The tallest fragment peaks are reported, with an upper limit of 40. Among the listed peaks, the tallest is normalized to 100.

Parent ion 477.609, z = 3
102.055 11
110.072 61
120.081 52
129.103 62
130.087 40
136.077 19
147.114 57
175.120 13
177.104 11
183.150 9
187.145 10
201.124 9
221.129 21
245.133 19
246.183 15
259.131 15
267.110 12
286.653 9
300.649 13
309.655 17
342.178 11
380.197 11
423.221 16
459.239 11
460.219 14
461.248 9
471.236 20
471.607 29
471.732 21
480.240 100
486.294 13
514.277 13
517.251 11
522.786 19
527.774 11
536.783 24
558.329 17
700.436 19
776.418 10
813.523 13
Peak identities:
| m/z | ion |
|---|---|
| 147.114 | y1 +K |
| 246.183 | y2 +V |
| 700.436 | y6 |
| 813.523 | y7 +L |
| 267.110 | b2 +HE |
| 380.197 | b3 +L |
| 517.251 | b4 +H |
| 259.131 | b4++ |
| 309.655 | b5++ +T |
| 423.221 | b7++ +LN |
| 480.240 | b8++ +N |
| 536.783 | b9++ +I |
| 129.103 | y1-H2O |
| 130.087 | y1-NH3 |
| 300.649 | b5-H2O++ |
| 471.236 | b8-H2O++ |
| 471.732 | b8-NH3++ |
| 527.774 | b9-H2O++ |
| 471.607 | prec-H2O+++ |
| 342.178 | int(LNN) |
| 102.055 | imm E |
| 110.072 | imm H |
Plausible peptides:
#1 HELHTLNNILVK - confident
Calculated mass: 1429.8041 Da
Matched intensity: 68%
Source protein: Exocyst complex component SEC15 (SEC15, P22224)
Taxon: Saccharomyces cerevisiae
Measured neutral mass: 1429.805 Da
Order not shown by the fragments: H1-E2

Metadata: Sample organism: Saccharomyces cerevisiae. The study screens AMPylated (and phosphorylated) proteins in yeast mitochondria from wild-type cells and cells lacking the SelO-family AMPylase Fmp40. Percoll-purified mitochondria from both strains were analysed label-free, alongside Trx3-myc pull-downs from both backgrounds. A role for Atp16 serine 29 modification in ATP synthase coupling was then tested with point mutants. Recorded for this sample: material: mitochondria; method: Orbitrap Exploris 480, DDA positive mode. Proteins were digested with trypsin.